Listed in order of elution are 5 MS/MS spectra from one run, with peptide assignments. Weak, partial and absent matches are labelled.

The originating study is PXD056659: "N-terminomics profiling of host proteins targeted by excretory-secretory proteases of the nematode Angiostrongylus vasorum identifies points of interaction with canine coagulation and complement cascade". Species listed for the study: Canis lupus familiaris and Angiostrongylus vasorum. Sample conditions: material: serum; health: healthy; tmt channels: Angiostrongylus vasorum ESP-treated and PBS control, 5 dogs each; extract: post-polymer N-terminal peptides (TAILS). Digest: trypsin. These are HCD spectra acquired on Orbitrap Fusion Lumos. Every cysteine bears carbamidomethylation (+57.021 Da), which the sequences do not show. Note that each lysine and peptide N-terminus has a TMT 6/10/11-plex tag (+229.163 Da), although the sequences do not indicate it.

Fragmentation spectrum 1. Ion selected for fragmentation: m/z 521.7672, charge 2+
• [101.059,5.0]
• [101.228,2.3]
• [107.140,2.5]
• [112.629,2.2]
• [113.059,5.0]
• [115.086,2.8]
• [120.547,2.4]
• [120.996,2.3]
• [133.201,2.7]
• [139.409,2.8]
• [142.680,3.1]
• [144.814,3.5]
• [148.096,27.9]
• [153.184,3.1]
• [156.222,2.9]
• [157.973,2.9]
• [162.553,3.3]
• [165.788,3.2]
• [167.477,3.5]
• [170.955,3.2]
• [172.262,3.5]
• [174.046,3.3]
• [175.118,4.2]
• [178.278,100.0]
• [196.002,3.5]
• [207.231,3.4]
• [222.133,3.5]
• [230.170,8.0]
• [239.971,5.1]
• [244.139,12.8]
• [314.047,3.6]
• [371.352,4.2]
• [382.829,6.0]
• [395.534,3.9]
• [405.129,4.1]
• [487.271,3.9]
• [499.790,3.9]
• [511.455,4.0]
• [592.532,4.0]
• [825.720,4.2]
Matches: no confident match

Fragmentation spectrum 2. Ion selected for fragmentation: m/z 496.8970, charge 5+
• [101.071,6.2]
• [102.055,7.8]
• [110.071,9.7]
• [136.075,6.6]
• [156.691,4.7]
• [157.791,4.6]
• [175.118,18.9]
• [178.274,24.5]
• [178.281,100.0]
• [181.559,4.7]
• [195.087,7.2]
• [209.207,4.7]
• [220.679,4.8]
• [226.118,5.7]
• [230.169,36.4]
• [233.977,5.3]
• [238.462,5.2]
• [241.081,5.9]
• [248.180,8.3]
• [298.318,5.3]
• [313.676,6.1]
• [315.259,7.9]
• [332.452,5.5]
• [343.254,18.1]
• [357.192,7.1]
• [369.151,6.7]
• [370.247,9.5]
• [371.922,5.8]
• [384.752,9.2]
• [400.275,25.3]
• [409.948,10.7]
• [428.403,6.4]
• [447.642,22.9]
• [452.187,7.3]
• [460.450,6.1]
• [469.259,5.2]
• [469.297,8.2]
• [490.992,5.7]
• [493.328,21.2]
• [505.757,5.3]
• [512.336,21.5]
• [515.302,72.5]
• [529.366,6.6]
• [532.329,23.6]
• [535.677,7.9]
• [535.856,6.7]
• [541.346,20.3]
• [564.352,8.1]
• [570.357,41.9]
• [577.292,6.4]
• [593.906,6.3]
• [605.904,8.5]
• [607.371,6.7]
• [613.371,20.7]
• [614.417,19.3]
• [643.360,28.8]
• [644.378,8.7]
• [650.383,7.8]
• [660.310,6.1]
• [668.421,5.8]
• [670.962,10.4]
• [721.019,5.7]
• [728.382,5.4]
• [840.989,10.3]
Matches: none found

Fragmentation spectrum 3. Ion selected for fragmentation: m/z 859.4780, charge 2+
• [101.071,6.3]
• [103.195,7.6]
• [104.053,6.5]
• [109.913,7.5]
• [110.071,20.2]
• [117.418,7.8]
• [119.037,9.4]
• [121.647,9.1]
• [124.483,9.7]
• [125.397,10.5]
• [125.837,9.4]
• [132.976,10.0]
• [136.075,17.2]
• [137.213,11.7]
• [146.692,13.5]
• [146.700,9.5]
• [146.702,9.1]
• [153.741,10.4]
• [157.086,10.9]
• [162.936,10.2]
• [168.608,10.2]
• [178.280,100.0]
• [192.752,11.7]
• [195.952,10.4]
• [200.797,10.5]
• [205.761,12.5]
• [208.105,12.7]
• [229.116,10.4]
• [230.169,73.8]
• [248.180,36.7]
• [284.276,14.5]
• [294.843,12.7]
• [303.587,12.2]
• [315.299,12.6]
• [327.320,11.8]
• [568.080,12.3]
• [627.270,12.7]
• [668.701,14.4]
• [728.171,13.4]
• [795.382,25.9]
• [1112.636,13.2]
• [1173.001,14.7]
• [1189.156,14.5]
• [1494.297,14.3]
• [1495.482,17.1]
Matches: not identified

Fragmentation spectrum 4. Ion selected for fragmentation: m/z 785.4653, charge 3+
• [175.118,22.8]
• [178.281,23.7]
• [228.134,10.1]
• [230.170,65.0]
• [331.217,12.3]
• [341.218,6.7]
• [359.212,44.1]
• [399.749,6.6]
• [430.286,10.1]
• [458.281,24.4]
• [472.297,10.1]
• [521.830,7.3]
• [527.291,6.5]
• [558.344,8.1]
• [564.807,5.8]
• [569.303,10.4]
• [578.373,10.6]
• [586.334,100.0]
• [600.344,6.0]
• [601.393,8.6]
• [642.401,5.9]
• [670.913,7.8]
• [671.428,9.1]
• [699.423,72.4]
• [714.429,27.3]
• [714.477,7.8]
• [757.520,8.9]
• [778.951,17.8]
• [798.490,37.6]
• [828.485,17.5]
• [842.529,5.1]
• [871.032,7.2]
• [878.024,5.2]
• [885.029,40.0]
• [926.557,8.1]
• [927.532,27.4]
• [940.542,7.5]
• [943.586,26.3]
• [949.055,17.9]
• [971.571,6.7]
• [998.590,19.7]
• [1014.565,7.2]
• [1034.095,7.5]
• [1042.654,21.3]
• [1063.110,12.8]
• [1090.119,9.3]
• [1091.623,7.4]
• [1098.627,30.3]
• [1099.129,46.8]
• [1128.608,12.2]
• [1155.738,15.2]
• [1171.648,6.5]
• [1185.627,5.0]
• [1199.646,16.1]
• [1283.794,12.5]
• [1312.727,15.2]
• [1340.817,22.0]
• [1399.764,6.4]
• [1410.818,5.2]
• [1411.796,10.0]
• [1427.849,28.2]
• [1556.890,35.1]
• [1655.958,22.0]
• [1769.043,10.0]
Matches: none found

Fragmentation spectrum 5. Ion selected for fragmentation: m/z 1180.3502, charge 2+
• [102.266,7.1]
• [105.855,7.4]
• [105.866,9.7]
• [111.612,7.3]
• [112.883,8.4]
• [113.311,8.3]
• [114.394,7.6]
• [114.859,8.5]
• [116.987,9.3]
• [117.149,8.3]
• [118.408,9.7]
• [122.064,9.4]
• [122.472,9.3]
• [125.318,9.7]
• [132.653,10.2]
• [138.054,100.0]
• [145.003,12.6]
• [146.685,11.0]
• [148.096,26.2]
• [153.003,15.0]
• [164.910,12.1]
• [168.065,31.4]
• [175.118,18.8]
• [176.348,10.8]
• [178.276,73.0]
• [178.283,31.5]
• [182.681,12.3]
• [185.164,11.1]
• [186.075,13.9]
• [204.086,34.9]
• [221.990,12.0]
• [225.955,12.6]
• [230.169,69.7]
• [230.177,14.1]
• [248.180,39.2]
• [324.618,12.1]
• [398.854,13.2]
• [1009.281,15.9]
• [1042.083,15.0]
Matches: none found